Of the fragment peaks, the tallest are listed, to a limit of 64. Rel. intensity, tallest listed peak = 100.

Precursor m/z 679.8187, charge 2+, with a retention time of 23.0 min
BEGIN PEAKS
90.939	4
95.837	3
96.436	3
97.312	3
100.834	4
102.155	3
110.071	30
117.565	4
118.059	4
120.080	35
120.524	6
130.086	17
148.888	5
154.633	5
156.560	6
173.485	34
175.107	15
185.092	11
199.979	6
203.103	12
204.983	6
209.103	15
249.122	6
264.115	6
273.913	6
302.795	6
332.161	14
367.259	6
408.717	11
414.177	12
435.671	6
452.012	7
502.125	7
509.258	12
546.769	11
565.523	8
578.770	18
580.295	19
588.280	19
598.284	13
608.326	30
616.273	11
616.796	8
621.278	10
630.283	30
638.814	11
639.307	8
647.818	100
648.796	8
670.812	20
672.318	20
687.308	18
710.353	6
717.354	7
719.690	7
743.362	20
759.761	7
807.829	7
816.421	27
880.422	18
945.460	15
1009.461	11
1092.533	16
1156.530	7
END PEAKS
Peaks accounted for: 672.318 [y5], 743.362 [y6], 880.422 [y7], 1009.461 [y8], 1156.530 [y9], 578.770 [y9++], 203.103 [b2], 616.273 [b5], 687.308 [b6], 621.278 [b10++], 608.326 [y5-CH4SO], 816.421 [y7-CH4SO], 945.460 [y8-CH4SO], 1092.533 [y9-CH4SO], 546.769 [y9-CH4SO++], 185.092 [b2-H2O], 332.161 [b3-H2O], 175.107 [a2], 588.280 [a5], 647.818 [prec-CH4SO++], 670.812 [prec-H2O++], 414.177 [FEH internal], 110.071 [Imm-H], 120.080 [Imm-F]
Candidate: TTFEHAHNM(ox)RV
Reliability: almost certain, 99%
Mods: oxidation on M9
Precursor mass error: +2.3 ppm
Cleavages seen: 6 of 10
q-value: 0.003
Organism: Homo sapiens
Observed mass: 1357.623 Da

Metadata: Organism of origin: Homo sapiens. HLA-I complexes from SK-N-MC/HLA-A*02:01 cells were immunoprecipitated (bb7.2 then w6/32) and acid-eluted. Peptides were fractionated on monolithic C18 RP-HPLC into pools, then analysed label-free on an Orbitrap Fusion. No protease was used to prepare these peptides. Tandem mass spectra were obtained on Orbitrap Fusion by means of HCD fragmentation.